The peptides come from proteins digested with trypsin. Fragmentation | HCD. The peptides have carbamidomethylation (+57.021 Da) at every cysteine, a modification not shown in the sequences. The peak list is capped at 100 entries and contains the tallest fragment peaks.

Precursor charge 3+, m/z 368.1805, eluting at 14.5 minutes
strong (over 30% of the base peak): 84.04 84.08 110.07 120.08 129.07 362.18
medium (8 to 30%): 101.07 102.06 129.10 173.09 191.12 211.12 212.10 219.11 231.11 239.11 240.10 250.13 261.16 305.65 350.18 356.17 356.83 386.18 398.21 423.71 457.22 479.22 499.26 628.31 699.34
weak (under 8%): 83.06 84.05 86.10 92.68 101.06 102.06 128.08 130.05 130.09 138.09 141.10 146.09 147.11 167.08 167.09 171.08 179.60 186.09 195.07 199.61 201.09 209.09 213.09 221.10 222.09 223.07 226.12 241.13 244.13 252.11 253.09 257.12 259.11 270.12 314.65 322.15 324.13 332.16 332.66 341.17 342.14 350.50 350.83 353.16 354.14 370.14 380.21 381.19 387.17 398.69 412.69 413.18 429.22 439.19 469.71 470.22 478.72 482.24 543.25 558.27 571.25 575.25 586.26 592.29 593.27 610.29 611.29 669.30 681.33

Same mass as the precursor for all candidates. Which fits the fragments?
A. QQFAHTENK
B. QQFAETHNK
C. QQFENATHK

Result: B, QQFAETHNK. Tally of matched b and y ions: 9 for A, 13 for B and 6 for C.

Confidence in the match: very high, 99%
Fragment annotation: 84.04 [imm(E-H2O)] | 84.08 [imm(K-NH3)] | 101.07 [a1+] | 102.06 [imm(E)] | 110.07 [imm(H)] | 120.08 [imm(F)] | 129.10 [y1-H2O+] | 130.09 [y1-NH3+] | 147.11 [y1+] | 173.09 [internal AE-CO] | 191.12 [internal FA-CO] | 199.61 [y3++] | 201.09 [internal AE] | 219.11 [internal FA] | 239.11 [b2-H2O+] | 240.10 [b2-NH3+] | 241.13 [y4-H2O++] | 244.13 [y2-NH3+] | 250.13 [y4++] | 252.11 [internal HN] | 257.12 [b2+] | 261.16 [y2+] | 305.65 [y5-H2O++] | 314.65 [y5++] | 341.17 [y6-H2O++] | 350.18 [y6++] | 353.16 [internal THN] | 362.18 [precursor-H2O+++] | 380.21 [y3-H2O+] | 381.19 [y3-NH3+] | 386.18 [b3-H2O+] | 387.17 [b3-NH3+] | 398.21 [y3+] | 412.69 [b7-H2O++] | 413.18 [b7-NH3++] | 423.71 [y7++] | 439.19 [internal AETH] | 457.22 [b4-H2O+] | 469.71 [b8-H2O++] | 478.72 [b8++] | 479.22 [y8-NH3++] | 499.26 [y4+] | 586.26 [b5-H2O+] | 610.29 [y5-H2O+] | 628.31 [y5+] | 681.33 [y6-H2O+] | 699.34 [y6+]